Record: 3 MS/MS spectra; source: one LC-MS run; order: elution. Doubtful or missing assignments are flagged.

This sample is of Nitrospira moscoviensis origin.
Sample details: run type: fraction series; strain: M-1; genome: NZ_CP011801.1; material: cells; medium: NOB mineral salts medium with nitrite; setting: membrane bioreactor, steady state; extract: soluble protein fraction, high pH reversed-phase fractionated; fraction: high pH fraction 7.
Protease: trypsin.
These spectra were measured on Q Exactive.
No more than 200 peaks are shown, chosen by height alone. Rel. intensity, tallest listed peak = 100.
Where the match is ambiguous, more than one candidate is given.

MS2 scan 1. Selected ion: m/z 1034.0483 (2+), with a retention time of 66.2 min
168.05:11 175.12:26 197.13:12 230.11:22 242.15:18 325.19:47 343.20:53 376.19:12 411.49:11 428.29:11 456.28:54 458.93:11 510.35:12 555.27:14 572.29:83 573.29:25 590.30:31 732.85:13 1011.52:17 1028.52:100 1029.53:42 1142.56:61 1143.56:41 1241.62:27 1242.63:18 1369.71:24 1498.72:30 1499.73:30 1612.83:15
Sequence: ITQLIEQVNPGGQVW[Oxidation]NVR (0.70)
Marked peaks:
175.12 → y1
197.13 → b2-H2O
230.11 → internal-TQ
242.15 → internal-QL
325.19 → b3-H2O
343.20 → b3
428.29 → a4
456.28 → b4
572.29 → y4-H2O
573.29 → y4-H2O isotope
590.30 → y4
1028.52 → y9
1029.53 → y9 isotope
1142.56 → y10
1143.56 → y10 isotope
1241.62 → y11
1498.72 → y13
1499.73 → y13 isotope

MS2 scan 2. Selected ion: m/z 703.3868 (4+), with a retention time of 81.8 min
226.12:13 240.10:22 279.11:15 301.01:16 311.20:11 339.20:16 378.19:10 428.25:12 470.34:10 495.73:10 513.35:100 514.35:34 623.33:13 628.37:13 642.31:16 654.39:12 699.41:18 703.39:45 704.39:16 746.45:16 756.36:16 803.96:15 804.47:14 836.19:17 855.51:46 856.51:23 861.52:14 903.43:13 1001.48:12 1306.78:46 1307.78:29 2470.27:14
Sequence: QQGQTVMFVAIDGKPAGLLGVADPIKR via the M+1 peak (0.90)
Molecular formula: C125H209N35O36S
Share of listed intensity explained: 68%
Species: Nitrospira moscoviensis
Marked peaks:
226.12 → internal-PAG
240.10 → b2-NH3
279.11 → internal-MF
339.20 → internal-PAGL
428.25 → y8 2+
513.35 → y4
514.35 → y4 isotope
628.37 → y5
642.31 → b6
699.41 → y6
746.45 → y15 2+
803.96 → y16 2+
804.47 → y16 2+ isotope
855.51 → y8
856.51 → y8 isotope
1001.48 → b9-H2O
1306.78 → y13
1307.78 → y13 isotope

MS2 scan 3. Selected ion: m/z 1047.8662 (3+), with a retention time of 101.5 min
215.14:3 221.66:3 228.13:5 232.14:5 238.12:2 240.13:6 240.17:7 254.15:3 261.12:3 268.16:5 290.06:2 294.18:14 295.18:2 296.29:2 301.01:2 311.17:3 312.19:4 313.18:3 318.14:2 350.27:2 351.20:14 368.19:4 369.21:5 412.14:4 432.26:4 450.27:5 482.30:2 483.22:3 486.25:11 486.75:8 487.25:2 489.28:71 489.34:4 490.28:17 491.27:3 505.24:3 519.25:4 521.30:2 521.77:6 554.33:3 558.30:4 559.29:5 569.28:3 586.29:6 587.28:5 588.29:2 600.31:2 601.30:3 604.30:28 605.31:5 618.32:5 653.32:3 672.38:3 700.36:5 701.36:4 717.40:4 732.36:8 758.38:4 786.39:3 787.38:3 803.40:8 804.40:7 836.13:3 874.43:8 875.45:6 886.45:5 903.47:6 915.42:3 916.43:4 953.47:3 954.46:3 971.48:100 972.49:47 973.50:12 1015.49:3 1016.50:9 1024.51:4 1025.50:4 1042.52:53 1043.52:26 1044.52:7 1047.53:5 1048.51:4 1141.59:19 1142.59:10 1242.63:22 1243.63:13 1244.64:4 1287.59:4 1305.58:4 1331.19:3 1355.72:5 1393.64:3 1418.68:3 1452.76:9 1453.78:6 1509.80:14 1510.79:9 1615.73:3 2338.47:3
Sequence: VVGSNFLWEGDTIGGVGPITVAPAAQN[Deamidated]GSIGR via the M+1 peak (0.75) or VVGSNFLWEGDTIGGVGPITVAPAAQ[Deamidated]NGSIGR via the M+1 peak (0.15)
Species: Nitrospira moscoviensis
Marked peaks, taking the likeliest candidate:
215.14 → internal-TI
228.13 → internal-IGG
232.14 → y2
240.13 → internal-APA
254.15 → internal-VGP
268.16 → internal-GPI
294.18 → internal-PIT-H2O
295.18 → internal-PIT-H2O isotope
311.17 → internal-GVGP
312.19 → internal-PIT
368.19 → internal-PAAQ
369.21 → internal-GPIT
432.26 → y4
482.30 → internal-PITVA
483.22 → internal-PAAQN[Deamidated]
486.25 → y10 2+
486.75 → y10 2+ isotope
487.25 → y10 2+ 2nd isotope
489.28 → y5
490.28 → y5 isotope
521.77 → y11 2+
586.29 → b6-H2O
587.28 → b6-NH3
604.30 → b6
605.31 → b6 isotope
700.36 → b7-NH3
717.40 → b7
732.36 → y7
803.40 → y8
804.40 → y8 isotope
874.43 → y9
886.45 → b8-NH3
903.47 → b8
953.47 → y10-H2O
954.46 → y10-NH3
971.48 → y10
972.49 → y10 isotope
973.50 → y10 2nd isotope
1015.49 → b9-NH3
1024.51 → y11-H2O
1025.50 → y11-NH3
1042.52 → y11
1043.52 → y11 isotope
1044.52 → y11 2nd isotope
1047.53 → precursor 3+
1141.59 → y12
1142.59 → y12 isotope
1242.63 → y13
1243.63 → y13 isotope
1244.64 → y13 2nd isotope
1287.59 → b12-H2O
1355.72 → y14
1418.68 → b13
1452.76 → y15
1453.78 → y15 isotope
1509.80 → y16
1510.79 → y16 isotope